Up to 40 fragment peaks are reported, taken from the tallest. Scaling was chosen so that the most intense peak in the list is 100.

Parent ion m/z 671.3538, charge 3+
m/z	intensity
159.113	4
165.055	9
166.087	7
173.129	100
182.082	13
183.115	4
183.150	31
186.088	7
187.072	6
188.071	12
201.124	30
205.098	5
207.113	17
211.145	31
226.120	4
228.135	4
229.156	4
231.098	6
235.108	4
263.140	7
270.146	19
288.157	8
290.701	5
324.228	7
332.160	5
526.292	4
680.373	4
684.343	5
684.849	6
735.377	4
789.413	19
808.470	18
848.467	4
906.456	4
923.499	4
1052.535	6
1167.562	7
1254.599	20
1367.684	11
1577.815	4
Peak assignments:
182.082,y1 +Y
680.373,y6
808.470,y7 +K
923.499,y8 +D
1052.535,y9 +E
1167.562,y10 +D
1254.599,y11 +S
1367.684,y12 +L
684.343,y12^2+
1577.815,y14 +PL
789.413,y14^2+
906.456,y16^2+ +SF
201.124,b2 +SL
288.157,b3 +S
235.108,y2-H2O
183.115,b2-H2O
270.146,b3-H2O
173.129,a2
183.150,int(PL-CO)
211.145,int(PL)
324.228,int(PLL)
332.160,int(SFP)
684.849,y12^2+ isotope
Call: SLSFPLLSDEDKRVATAY, 99%
Mods: none
Elemental formula: C90H142N22O30
Mass error: +6.6 ppm
Explained intensity: 77%
Bonds covered: 11 of 17
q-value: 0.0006
Source protein: thioredoxin-dependent peroxiredoxin (bcp, A0A0K2GAH9)
Position in protein: 87-104
Observed mass: 2011.040 Da
Order not fixed by the main ion series: S1-L2, P5-L6, R13-A17

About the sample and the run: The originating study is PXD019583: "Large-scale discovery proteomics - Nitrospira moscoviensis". Species: Nitrospira moscoviensis. Peptides were generated by digestion with chymotrypsin. The measurements were made on Q Exactive.